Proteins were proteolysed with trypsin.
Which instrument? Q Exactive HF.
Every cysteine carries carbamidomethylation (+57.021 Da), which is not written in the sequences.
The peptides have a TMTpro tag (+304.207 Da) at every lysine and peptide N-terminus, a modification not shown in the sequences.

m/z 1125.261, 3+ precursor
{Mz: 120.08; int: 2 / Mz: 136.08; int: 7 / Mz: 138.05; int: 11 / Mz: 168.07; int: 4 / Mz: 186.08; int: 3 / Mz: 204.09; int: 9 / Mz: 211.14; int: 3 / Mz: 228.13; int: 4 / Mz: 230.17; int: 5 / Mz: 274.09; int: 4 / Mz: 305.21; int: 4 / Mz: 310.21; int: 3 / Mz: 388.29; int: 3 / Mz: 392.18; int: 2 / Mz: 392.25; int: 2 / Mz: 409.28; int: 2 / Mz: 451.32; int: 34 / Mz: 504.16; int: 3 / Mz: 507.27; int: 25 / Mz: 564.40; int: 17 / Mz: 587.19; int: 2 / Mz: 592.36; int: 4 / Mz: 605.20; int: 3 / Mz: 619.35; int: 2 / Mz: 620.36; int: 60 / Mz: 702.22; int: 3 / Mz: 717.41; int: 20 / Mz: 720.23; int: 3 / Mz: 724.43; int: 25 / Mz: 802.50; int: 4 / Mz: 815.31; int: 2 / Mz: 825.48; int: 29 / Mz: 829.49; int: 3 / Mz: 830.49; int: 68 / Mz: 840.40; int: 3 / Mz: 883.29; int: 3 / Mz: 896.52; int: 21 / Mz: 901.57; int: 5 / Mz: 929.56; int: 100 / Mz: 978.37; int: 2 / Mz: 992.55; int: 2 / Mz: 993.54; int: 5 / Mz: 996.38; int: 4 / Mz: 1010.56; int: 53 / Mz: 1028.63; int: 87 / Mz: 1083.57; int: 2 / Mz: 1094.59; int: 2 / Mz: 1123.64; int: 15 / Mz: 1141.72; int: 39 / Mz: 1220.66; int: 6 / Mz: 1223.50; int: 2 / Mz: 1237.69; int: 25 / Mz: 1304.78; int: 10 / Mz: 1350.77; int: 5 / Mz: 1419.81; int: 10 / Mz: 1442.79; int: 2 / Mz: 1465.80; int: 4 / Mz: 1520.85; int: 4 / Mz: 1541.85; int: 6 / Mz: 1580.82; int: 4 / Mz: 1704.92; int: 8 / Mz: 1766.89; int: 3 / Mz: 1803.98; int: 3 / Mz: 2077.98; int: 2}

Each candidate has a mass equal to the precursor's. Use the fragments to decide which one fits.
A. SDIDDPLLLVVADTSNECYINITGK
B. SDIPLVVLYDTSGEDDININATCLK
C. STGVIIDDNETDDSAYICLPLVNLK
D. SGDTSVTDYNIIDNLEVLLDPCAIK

B, that is, SDIPLVVLYDTSGEDDININATCLK.

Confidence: 0.99
Fragment assignments: Imm-Y 136.08 | int IP 211.14 | int IN 228.13 | intact tag 305.21 | int PLV 310.21 | int LYD 392.18 | b1 392.25 | int PLVV 409.28 | y1 451.32 | b2 507.27 | y2 564.40 | a3 592.36 | y8++ 619.35 | b3 620.36 | b4 717.41 | y3 724.43 | a5 802.50 | y4 825.48 | b5 830.49 | y5 896.52 | a6 901.57 | b6 929.56 | y6-H2O 992.55 | y6-NH3 993.54 | y6 1010.56 | b7 1028.63 | y7 1123.64 | b8 1141.72 | y8-NH3 1220.66 | y8 1237.69 | b9 1304.78 | y9 1350.77 | b10 1419.81 | y10 1465.80 | b11 1520.85 | y11 1580.82 | y13 1766.89